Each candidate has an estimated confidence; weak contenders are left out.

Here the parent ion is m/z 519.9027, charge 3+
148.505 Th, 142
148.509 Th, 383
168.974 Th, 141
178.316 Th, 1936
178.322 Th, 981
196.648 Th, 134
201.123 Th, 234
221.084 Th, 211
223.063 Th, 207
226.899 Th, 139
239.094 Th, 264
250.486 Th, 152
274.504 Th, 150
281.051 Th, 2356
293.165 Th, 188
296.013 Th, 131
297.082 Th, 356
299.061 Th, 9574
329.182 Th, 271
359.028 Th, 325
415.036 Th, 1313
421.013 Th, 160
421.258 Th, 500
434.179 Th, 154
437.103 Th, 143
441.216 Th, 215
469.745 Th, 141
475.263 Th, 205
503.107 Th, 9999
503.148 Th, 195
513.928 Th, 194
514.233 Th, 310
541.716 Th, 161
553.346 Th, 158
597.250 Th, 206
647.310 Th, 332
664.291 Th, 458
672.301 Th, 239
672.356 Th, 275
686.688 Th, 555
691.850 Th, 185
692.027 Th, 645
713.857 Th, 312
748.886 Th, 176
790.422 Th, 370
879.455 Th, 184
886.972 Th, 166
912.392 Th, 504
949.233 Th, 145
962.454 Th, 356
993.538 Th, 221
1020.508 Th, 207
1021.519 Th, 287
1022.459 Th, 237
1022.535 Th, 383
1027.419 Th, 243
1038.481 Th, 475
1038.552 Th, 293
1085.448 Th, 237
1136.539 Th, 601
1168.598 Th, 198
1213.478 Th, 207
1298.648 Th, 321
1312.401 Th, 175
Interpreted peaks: 672.301 -> y12++, 475.263 -> z4, 647.310 -> z6 +DG, 962.454 -> z9 +DSL, 664.291 -> z12++ +SYD, 597.250 -> c5, 912.392 -> c8 +DSL, 1027.419 -> c9 +D, 1213.478 -> c11 +GE
Ranked matches:
1) VDSYDDSLDGEKSK (prob. 90%)
Precursor error: +1.3 ppm | Explained intensity: 7% | Backbone bonds with an ion: 6 of 13

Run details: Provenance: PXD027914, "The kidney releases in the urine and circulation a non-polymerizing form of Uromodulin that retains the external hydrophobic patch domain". Cleaved with trypsin. The fragmentation method was EThcD.